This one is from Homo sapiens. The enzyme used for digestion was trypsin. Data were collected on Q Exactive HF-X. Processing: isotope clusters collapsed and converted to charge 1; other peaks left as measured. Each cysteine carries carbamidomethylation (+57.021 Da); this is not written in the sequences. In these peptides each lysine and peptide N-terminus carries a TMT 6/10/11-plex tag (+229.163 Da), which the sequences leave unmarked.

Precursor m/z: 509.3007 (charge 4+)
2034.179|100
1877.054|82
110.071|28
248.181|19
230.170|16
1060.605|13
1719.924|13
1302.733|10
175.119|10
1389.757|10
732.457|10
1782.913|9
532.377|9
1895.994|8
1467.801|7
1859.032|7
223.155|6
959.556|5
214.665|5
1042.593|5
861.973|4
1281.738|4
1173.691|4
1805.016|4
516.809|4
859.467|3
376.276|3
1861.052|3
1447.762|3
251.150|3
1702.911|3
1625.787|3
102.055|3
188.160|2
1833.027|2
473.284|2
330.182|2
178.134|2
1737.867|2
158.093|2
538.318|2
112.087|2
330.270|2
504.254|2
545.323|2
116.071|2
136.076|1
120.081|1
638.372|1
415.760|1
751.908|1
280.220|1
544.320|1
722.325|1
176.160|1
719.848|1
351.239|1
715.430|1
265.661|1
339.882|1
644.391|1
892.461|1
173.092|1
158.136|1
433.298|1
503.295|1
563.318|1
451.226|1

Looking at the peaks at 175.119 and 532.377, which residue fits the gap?
The separation is 357.258, consistent with lysine (K) with a TMT 6/10/11-plex tag at residue mass 357.258.

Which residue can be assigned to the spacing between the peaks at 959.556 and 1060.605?
Gap 101.049: threonine (T), residue mass 101.048.

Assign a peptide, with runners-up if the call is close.
KGGEETLEAEKR
Confidence in the match: very strong
Runners-up: none in contention

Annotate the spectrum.
p	2034.179
whole tag	230.170
b6	1060.605
b8	1302.733
y1	175.119
y4	732.457
y2	532.377
b5	959.556
b6-H2O	1042.593
b7	1173.691
y11	1447.762
imm(E)	102.055
y1-NH3	158.093
y7²⁺	538.318
imm(R-NH3)	112.087
b4²⁺	415.760
b10²⁺	751.908
b3²⁺	351.239
y4-NH3	715.430
y3-NH3	644.391

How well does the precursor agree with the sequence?
Expected m/z 509.3004; deviation +0.6 ppm.

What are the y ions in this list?
y1, y2, y4, y7 and y11.